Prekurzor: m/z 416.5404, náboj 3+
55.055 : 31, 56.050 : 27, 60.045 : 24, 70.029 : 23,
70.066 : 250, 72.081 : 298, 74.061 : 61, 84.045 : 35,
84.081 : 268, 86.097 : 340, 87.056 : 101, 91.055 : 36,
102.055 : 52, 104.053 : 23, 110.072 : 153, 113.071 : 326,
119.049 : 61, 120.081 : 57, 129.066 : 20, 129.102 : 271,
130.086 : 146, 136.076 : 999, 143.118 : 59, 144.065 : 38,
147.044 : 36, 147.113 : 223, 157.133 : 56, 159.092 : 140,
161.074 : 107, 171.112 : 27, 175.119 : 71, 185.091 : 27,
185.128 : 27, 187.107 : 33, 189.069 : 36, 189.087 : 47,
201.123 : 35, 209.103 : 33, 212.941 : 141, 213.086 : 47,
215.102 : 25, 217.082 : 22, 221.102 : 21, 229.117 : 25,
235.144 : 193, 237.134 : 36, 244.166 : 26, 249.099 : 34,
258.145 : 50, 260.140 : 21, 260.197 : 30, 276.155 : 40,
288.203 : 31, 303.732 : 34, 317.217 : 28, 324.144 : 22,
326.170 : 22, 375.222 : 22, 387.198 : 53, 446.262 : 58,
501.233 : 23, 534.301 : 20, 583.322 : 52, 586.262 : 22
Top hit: YVDTWHAVEK
Assignment confidence: 99%
Elemental formula: C58H82N14O17 | Mass error: +0.9 ppm | Share of listed intensity explained: 60% | Neutral mass: 1246.599 Da
Identified fragments: 72.081 is Imm-V | 74.061 is y1^2 | 84.045 is Imm-E-18 | 84.081 is Imm-K-17 | 102.055 is Imm-E | 110.072 is Imm-H | 129.102 is y1-18 | 130.086 is y1-17 | 136.076 is Imm-Y | 143.118 is int. AV-28 | 147.113 is y1 | 159.092 is Imm-W | 171.112 is int. AV | 187.107 is int. VD-28 | 189.087 is int. DT-28 | 201.123 is int. VE-28 | 209.103 is int. HA | 215.102 is int. VD | 217.082 is int. DT | 229.117 is int. VE | 235.144 is a2 | 258.145 is y2-18 | 276.155 is y2 | 324.144 is int. WH | 375.222 is y3 | 446.262 is y4 | 583.322 is y5

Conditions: The analysed material came from Fructobacillus tropaeoli. Cell-free extract separated by SEC (Superdex 200) with ICP-MS detection of Se; main peak collected, reduced (DTT), alkylated (iodoacetamide), trypsin digested on filter; nanoLC C18 90 min gradient, Q Exactive HF MS/MS. Sample conditions: strain: CRL 2034; material: cell-free extract; medium: MRSf; time: 24 h growth; extract: size-exclusion chromatography selenium peak fraction, trypsin digest. The peptides come from proteins digested with trypsin. MS instrument: Q Exactive HF | fragmentation: HCD.